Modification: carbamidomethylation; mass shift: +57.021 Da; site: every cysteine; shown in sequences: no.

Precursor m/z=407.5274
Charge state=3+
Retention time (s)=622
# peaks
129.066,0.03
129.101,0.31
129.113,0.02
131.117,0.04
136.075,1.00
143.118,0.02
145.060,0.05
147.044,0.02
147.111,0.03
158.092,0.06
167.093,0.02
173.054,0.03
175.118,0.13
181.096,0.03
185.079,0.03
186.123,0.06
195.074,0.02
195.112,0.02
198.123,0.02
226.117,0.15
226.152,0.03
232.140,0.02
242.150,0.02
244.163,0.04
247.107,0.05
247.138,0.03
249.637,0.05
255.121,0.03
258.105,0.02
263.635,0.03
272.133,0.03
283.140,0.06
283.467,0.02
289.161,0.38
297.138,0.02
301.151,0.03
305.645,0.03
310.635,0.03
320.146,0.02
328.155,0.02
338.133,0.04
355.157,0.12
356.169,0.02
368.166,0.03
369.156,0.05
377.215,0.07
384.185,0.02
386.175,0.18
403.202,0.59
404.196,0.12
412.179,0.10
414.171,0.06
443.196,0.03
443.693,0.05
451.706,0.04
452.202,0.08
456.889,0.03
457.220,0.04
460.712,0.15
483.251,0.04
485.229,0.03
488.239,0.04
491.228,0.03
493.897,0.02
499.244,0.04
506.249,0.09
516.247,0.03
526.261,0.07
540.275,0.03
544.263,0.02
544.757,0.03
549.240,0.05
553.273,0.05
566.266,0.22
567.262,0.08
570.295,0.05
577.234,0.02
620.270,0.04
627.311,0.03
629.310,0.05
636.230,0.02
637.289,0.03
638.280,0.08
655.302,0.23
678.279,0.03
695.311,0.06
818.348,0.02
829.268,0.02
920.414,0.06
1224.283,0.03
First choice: N[Deamidated]GKPQEYNGGR
Assignment confidence: almost certain
PTMs: deamidation on N1; Calculated monoisotopic mass: 1219.5582 Da; Precursor error: +1.8 ppm; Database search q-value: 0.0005; Protein: Protein disulfide-isomerase 2 (pdi-2, Q17770); Location: 106-116; Taxon: Caenorhabditis elegans; Observed mass: 1219.560 Da; Residues the ladder does not order: P4-Q5
Explained peaks: 129.113 imm. R | 136.075 imm. Y | 145.060 a(2) | 158.092 y(1)-17 | 173.054 b(2) | 175.118 y(1) | 186.123 int. GK | 198.123 int. PQ-28 | 226.117 int. PQ | 226.152 int. KP | 232.140 y(2) | 255.121 b(5)-17^2 | 258.105 int. QE | 263.635 b(5)^2 | 272.133 y(3)-17 | 283.140 b(3)-18 | 289.161 y(3) | 301.151 b(3) | 328.155 b(6)^2 | 355.157 int. PQE | 386.175 y(4)-17 | 403.202 y(4) | 451.706 y(8)-18^2 | 452.202 y(8)-17^2 | 460.712 y(8)^2 | 483.251 int. KPQE | 516.247 y(9)-17^2 | 526.261 b(5) | 544.263 y(10)-18^2 | 544.757 y(10)-17^2 | 549.240 y(5)-17 | 553.273 y(10)^2 | 566.266 y(5) | 627.311 a(6) | 637.289 b(6)-18 | 638.280 b(6)-17 | 655.302 b(6) | 678.279 y(6)-17 | 695.311 y(6) | 920.414 y(8)

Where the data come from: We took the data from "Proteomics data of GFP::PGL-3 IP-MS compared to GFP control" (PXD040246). The sample was sourced from Caenorhabditis elegans. The sample was digested using trypsin. These are HCD spectra acquired on Orbitrap Exploris 480.